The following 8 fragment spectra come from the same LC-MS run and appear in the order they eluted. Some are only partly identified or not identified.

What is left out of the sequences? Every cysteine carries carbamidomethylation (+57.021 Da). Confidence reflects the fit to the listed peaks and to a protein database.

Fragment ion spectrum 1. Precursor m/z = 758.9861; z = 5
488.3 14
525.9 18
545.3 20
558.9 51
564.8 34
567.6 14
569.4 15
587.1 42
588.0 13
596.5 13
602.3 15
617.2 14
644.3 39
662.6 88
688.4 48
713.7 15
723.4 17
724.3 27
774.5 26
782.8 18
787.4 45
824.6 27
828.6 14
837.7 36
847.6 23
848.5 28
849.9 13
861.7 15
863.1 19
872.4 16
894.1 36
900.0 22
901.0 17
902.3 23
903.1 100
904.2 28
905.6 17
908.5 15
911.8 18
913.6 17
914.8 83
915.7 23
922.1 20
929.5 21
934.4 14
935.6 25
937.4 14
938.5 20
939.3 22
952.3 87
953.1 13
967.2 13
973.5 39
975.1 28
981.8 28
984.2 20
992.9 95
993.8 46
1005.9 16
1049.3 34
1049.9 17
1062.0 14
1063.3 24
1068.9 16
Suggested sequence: KWVMVPMMSLHHLTIPYFRDEELSCTVVELK at M+2
Probability: 0.99
Organism: Homo sapiens
Precursor neutral mass: 3789.894 Da (M+2 peak)
Order not fixed by the main ion series: K1-M4, P6-M7, M8-I15, P16-E22, V28-K31
Marked peaks:
488.3 14 y4
525.9 18 ?
545.3 20 b4
558.9 51 ?
564.8 34 ?
567.6 14 ?
569.4 15 y5-H2O
587.1 42 y5
588.0 13 y5 isotope
596.5 13 ?
602.3 15 ?
617.2 14 ?
644.3 39 b5
662.6 88 y16+++
688.4 48 y6
713.7 15 ?
723.4 17 b6-H2O
724.3 27 ?
774.5 26 ?
782.8 18 ?
787.4 45 ?
824.6 27 ?
828.6 14 ?
837.7 36 ?
847.6 23 ?
848.5 28 y7
849.9 13 ?
861.7 15 ?
863.1 19 y14++ or y21+++
872.4 16 b7
894.1 36 ?
900.0 22 ?
901.0 17 ?
902.3 23 ?
903.1 100 b15++
904.2 28 ?
905.6 17 ?
908.5 15 ?
911.8 18 ?
913.6 17 ?
914.8 83 b22+++
915.7 23 ?
922.1 20 ?
929.5 21 ?
934.4 14 ?
935.6 25 y8 or y15-H2O++
937.4 14 ?
938.5 20 ?
939.3 22 ?
952.3 87 b23+++
953.1 13 ?
967.2 13 ?
973.5 39 y24+++
975.1 28 ?
981.8 28 ?
984.2 20 ?
992.9 95 y16++
993.8 46 ?
1005.9 16 ?
1049.3 34 y26+++ or y17++
1049.9 17 ?
1062.0 14 ?
1063.3 24 ?
1068.9 16 ?

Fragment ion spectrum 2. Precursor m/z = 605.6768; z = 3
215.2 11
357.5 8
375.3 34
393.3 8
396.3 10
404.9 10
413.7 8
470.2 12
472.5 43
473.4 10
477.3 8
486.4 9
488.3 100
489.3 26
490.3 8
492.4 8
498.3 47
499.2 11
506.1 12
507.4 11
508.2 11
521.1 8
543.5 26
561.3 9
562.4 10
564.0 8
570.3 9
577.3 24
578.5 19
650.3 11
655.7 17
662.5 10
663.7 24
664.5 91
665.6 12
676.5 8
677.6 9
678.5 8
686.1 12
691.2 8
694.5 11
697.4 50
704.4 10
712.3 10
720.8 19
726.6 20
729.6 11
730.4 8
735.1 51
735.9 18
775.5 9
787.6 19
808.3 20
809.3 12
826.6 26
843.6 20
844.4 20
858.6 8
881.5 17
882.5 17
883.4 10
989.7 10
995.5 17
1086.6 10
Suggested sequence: KLWAYLTIN(-17.03)QLLAER
Probability: 0.75
Precursor neutral mass: 1814.009 Da
Marked peaks:
215.2 11 ?
357.5 8 ?
375.3 34 y3
393.3 8 ?
396.3 10 ?
404.9 10 ?
413.7 8 y7++
470.2 12 y8++ or y4-H2O
472.5 43 ?
473.4 10 ?
477.3 8 ?
486.4 9 ?
488.3 100 y4
489.3 26 y4 isotope
490.3 8 ?
492.4 8 ?
498.3 47 ?
499.2 11 ?
506.1 12 ?
507.4 11 ?
508.2 11 ?
521.1 8 y9++
543.5 26 ?
561.3 9 ?
562.4 10 ?
564.0 8 ?
570.3 9 ?
577.3 24 ?
578.5 19 ?
650.3 11 ?
655.7 17 ?
662.5 10 b5
663.7 24 ?
664.5 91 b11++
665.6 12 ?
676.5 8 ?
677.6 9 ?
678.5 8 ?
686.1 12 ?
691.2 8 ?
694.5 11 y12++
697.4 50 ?
704.4 10 ?
712.3 10 ?
720.8 19 ?
726.6 20 ?
729.6 11 y6
730.4 8 ?
735.1 51 ?
735.9 18 ?
775.5 9 b6
787.6 19 y13++
808.3 20 ?
809.3 12 ?
826.6 26 y7
843.6 20 ?
844.4 20 y14++
858.6 8 b7-H2O
881.5 17 ?
882.5 17 ?
883.4 10 ?
989.7 10 b8
995.5 17 ?
1086.6 10 b9

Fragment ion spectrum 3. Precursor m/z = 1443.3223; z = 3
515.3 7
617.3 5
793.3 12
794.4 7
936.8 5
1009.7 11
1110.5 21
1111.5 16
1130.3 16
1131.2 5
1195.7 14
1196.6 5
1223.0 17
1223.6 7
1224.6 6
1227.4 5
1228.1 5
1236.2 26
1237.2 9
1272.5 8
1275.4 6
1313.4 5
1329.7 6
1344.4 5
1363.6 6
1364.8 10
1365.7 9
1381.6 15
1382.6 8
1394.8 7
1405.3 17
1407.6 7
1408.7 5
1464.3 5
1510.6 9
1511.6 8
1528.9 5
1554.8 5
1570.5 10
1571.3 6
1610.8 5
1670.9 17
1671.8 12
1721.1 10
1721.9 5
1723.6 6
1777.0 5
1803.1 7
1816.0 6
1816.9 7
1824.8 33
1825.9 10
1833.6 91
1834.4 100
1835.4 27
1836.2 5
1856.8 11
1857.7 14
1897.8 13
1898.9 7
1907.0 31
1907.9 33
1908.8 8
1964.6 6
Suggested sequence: unassigned
Precursor neutral mass: 4326.945 Da

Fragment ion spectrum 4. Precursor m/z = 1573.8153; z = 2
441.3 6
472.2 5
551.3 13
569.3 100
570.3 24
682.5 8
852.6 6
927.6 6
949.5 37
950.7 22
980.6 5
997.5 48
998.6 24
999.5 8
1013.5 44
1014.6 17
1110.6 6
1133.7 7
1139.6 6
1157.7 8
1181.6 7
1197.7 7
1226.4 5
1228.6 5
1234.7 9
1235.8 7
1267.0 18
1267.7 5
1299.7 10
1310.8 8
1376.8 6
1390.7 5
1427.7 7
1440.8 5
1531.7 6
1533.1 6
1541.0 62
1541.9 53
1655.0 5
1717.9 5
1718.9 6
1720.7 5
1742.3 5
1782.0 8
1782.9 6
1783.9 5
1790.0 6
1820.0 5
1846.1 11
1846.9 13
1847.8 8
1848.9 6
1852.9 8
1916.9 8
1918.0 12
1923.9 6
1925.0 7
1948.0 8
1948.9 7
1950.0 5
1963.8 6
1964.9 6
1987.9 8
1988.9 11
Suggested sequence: AVLTIDEKGTEAAGAM(+15.99)FLEAIPMSIPPEVK at M+2
Probability: 0.90
Organism: Homo sapiens
Precursor neutral mass: 3145.616 Da (M+2 peak)
Order not fixed by the main ion series: A1-D6, E7-G9, T10-E11, G14-A15, M16-L18, P22-S24, P27-K30
Marked peaks:
441.3 6 ?
472.2 5 y4
551.3 13 y5-H2O
569.3 100 y5
570.3 24 y5 isotope
682.5 8 y6
852.6 6 ?
927.6 6 b9
949.5 37 ?
950.7 22 ?
980.6 5 y9-NH3
997.5 48 y9
998.6 24 y9 isotope
999.5 8 ?
1013.5 44 ?
1014.6 17 ?
1110.6 6 y10
1133.7 7 ?
1139.6 6 b11-H2O
1157.7 8 b11
1181.6 7 y11
1197.7 7 ?
1226.4 5 ?
1228.6 5 b12
1234.7 9 ?
1235.8 7 ?
1267.0 18 y24++
1267.7 5 ?
1299.7 10 b13
1310.8 8 y12
1376.8 6 ?
1390.7 5 ?
1427.7 7 b15
1440.8 5 ?
1531.7 6 ?
1533.1 6 ?
1541.0 62 ?
1541.9 53 ?
1655.0 5 ?
1717.9 5 y15
1718.9 6 y15 isotope
1720.7 5 ?
1742.3 5 ?
1782.0 8 ?
1782.9 6 ?
1783.9 5 ?
1790.0 6 ?
1820.0 5 ?
1846.1 11 y17
1846.9 13 y17 isotope
1847.8 8 ?
1848.9 6 ?
1852.9 8 ?
1916.9 8 y18
1918.0 12 ?
1923.9 6 ?
1925.0 7 ?
1948.0 8 ?
1948.9 7 ?
1950.0 5 ?
1963.8 6 b19
1964.9 6 b19 isotope
1987.9 8 y19
1988.9 11 y19 isotope

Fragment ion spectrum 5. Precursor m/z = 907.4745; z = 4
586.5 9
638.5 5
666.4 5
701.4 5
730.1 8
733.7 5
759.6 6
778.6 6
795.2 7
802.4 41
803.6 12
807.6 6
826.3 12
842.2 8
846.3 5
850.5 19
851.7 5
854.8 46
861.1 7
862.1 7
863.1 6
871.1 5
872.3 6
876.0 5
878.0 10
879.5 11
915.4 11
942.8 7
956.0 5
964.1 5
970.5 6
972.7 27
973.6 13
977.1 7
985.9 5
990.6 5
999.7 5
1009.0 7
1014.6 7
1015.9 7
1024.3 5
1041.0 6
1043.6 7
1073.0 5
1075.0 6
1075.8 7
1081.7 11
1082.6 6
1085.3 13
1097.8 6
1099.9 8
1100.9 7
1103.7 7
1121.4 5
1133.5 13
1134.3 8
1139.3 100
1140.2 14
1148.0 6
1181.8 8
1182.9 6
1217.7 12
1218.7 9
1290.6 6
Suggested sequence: LVN(+0.98)GQSHISLSKAEFQDALEKLNMGITDLQGLR
Probability: 0.75
Other candidates: LVNGQ(+0.98)SHISLSKAEFQDALEKLNMGITDLQGLR (prob. 0.10)
Precursor neutral mass: 3625.869 Da
Marked peaks, assuming the first:
586.5 9 y5
638.5 5 ?
666.4 5 ?
701.4 5 y6
730.1 8 y13++
733.7 5 ?
759.6 6 ?
778.6 6 ?
795.2 7 ?
802.4 41 y7
803.6 12 y7 isotope
807.6 6 ?
826.3 12 ?
842.2 8 b23+++ or y15-H2O++
846.3 5 ?
850.5 19 b8
851.7 5 b8 isotope
854.8 46 ?
861.1 7 ?
862.1 7 ?
863.1 6 ?
871.1 5 b16++
872.3 6 ?
876.0 5 ?
878.0 10 ?
879.5 11 ?
915.4 11 ?
942.8 7 ?
956.0 5 ?
964.1 5 ?
970.5 6 ?
972.7 27 y9
973.6 13 y9 isotope
977.1 7 ?
985.9 5 ?
990.6 5 ?
999.7 5 ?
1009.0 7 ?
1014.6 7 ?
1015.9 7 ?
1024.3 5 ?
1041.0 6 ?
1043.6 7 ?
1073.0 5 ?
1075.0 6 ?
1075.8 7 ?
1081.7 11 y19++ or y29+++
1082.6 6 ?
1085.3 13 b20++
1097.8 6 ?
1099.9 8 ?
1100.9 7 ?
1103.7 7 y10
1121.4 5 ?
1133.5 13 ?
1134.3 8 ?
1139.3 100 y31+++
1140.2 14 ?
1148.0 6 ?
1181.8 8 y21++
1182.9 6 ?
1217.7 12 y11
1218.7 9 y11 isotope
1290.6 6 ?

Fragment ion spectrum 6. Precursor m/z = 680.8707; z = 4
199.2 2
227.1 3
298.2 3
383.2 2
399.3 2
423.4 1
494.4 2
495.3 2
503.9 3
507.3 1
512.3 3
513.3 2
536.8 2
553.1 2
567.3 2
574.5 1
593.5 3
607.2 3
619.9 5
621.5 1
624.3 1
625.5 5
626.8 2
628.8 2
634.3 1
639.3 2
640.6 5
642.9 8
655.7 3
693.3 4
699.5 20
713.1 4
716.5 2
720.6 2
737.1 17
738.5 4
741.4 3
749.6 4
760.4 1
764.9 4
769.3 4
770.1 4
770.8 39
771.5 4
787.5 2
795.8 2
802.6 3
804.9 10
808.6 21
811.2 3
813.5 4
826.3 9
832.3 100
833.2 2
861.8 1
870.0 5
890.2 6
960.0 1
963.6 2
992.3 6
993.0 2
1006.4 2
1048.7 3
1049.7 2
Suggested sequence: LIALTLLGM(+15.99)GLALFRN(+0.98)HQSSYQTR
Probability: 0.70
Other candidates: LIALTLLGM(+15.99)GLALFRNHQ(+0.98)SSYQTR (prob. 0.15); LIALTLLGM(+15.99)GLALFR(+0.98)NHQSSYQTR (prob. 0.10)
Organism: Homo sapiens
Precursor neutral mass: 2719.454 Da
Marked peaks, assuming the first:
199.2 2 ?
227.1 3 b2
298.2 3 b3
383.2 2 ?
399.3 2 ?
423.4 1 ?
494.4 2 b5-H2O
495.3 2 ?
503.9 3 y8++
507.3 1 ?
512.3 3 b5
513.3 2 ?
536.8 2 ?
553.1 2 ?
567.3 2 ?
574.5 1 ?
593.5 3 ?
607.2 3 ?
619.9 5 ?
621.5 1 ?
624.3 1 ?
625.5 5 b6
626.8 2 ?
628.8 2 ?
634.3 1 ?
639.3 2 ?
640.6 5 ?
642.9 8 y16+++
655.7 3 ?
693.3 4 ?
699.5 20 y18+++
713.1 4 ?
716.5 2 ?
720.6 2 ?
737.1 17 y19+++
738.5 4 b7
741.4 3 y6
749.6 4 ?
760.4 1 ?
764.9 4 ?
769.3 4 y12++
770.1 4 ?
770.8 39 y20+++
771.5 4 ?
787.5 2 ?
795.8 2 ?
802.6 3 ?
804.9 10 y13++
808.6 21 y21+++
811.2 3 ?
813.5 4 ?
826.3 9 y22-H2O+++
832.3 100 y22+++
833.2 2 ?
861.8 1 ?
870.0 5 ?
890.2 6 y15++
960.0 1 ?
963.6 2 ?
992.3 6 y17++
993.0 2 ?
1006.4 2 y8
1048.7 3 y18++
1049.7 2 ?

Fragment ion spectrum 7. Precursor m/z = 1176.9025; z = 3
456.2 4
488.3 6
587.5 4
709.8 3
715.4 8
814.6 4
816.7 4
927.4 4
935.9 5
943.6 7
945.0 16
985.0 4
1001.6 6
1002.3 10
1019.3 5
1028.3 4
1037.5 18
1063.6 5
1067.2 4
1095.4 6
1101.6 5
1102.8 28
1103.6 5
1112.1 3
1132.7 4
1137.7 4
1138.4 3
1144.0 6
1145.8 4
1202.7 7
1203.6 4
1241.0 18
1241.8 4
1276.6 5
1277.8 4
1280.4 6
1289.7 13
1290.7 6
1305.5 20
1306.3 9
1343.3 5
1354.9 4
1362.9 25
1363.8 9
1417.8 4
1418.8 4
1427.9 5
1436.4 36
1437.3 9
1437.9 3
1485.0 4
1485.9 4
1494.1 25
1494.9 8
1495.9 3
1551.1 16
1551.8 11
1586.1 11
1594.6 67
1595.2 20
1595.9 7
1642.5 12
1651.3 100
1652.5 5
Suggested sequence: VQLSNDFDEYIMAIEQ(+0.98)TIKSGSDEVQVGQQR
Probability: 0.50
Other candidates: VQLSN(+0.98)DFDEYIMAIEQTIKSGSDEVQVGQQR (prob. 0.10)
Precursor neutral mass: 3527.686 Da
Marked peaks, assuming the first:
456.2 4 ?
488.3 6 y4
587.5 4 y5
709.8 3 ?
715.4 8 y6
814.6 4 y7
816.7 4 y15++
927.4 4 ?
935.9 5 ?
943.6 7 y8
945.0 16 ?
985.0 4 ?
1001.6 6 ?
1002.3 10 y18++
1019.3 5 ?
1028.3 4 ?
1037.5 18 y19++
1063.6 5 ?
1067.2 4 ?
1095.4 6 ?
1101.6 5 ?
1102.8 28 ?
1103.6 5 ?
1112.1 3 ?
1132.7 4 ?
1137.7 4 ?
1138.4 3 ?
1144.0 6 ?
1145.8 4 y10
1202.7 7 y11
1203.6 4 y11 isotope
1241.0 18 y22++
1241.8 4 ?
1276.6 5 ?
1277.8 4 ?
1280.4 6 ?
1289.7 13 y12
1290.7 6 y12 isotope
1305.5 20 y23++
1306.3 9 ?
1343.3 5 ?
1354.9 4 ?
1362.9 25 ?
1363.8 9 ?
1417.8 4 y13
1418.8 4 ?
1427.9 5 ?
1436.4 36 y25++
1437.3 9 ?
1437.9 3 ?
1485.0 4 ?
1485.9 4 ?
1494.1 25 y26++
1494.9 8 ?
1495.9 3 ?
1551.1 16 y27++
1551.8 11 ?
1586.1 11 y28-H2O++ or y28-NH3++
1594.6 67 y28++
1595.2 20 ?
1595.9 7 ?
1642.5 12 y29-H2O++
1651.3 100 y29++
1652.5 5 ?

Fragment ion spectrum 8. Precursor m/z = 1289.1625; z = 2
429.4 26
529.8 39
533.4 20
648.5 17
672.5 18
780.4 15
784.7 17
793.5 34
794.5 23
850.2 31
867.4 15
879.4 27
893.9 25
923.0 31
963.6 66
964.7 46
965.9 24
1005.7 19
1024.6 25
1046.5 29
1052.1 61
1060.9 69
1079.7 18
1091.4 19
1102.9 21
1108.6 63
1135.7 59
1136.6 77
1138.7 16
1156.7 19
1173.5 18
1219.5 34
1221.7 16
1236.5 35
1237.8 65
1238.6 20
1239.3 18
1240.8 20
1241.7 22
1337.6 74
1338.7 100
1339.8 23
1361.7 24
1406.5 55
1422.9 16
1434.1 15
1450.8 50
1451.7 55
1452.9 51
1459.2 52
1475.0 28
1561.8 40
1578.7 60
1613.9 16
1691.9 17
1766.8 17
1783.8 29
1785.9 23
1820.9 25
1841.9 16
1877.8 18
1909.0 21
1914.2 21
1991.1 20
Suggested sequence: FKTYELTLKDVQNILMYWDR at M+1
Probability: 0.40
Precursor neutral mass: 2576.310 Da (M+1 peak)
Marked peaks:
429.4 26 ?
529.8 39 ?
533.4 20 ?
648.5 17 ?
672.5 18 ?
780.4 15 ?
784.7 17 ?
793.5 34 ?
794.5 23 ?
850.2 31 ?
867.4 15 ?
879.4 27 ?
893.9 25 ?
923.0 31 ?
963.6 66 ?
964.7 46 ?
965.9 24 ?
1005.7 19 ?
1024.6 25 ?
1046.5 29 ?
1052.1 61 ?
1060.9 69 ?
1079.7 18 ?
1091.4 19 ?
1102.9 21 ?
1108.6 63 ?
1135.7 59 ?
1136.6 77 ?
1138.7 16 ?
1156.7 19 ?
1173.5 18 ?
1219.5 34 ?
1221.7 16 b10-H2O
1236.5 35 ?
1237.8 65 ?
1238.6 20 ?
1239.3 18 ?
1240.8 20 ?
1241.7 22 ?
1337.6 74 y10
1338.7 100 b11
1339.8 23 b11 isotope
1361.7 24 ?
1406.5 55 ?
1422.9 16 ?
1434.1 15 ?
1450.8 50 ?
1451.7 55 ?
1452.9 51 ?
1459.2 52 ?
1475.0 28 ?
1561.8 40 ?
1578.7 60 ?
1613.9 16 ?
1691.9 17 ?
1766.8 17 ?
1783.8 29 ?
1785.9 23 ?
1820.9 25 ?
1841.9 16 ?
1877.8 18 ?
1909.0 21 ?
1914.2 21 ?
1991.1 20 ?

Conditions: The analysed material came from Homo sapiens. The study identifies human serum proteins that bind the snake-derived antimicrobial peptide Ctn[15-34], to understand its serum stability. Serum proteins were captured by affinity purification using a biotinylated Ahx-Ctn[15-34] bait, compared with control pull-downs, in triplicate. Enzyme used for proteolysis: trypsin. MS2 spectra: CID, acquired on LTQ Orbitrap Velos. Fragment tolerance: 0.5 m/z.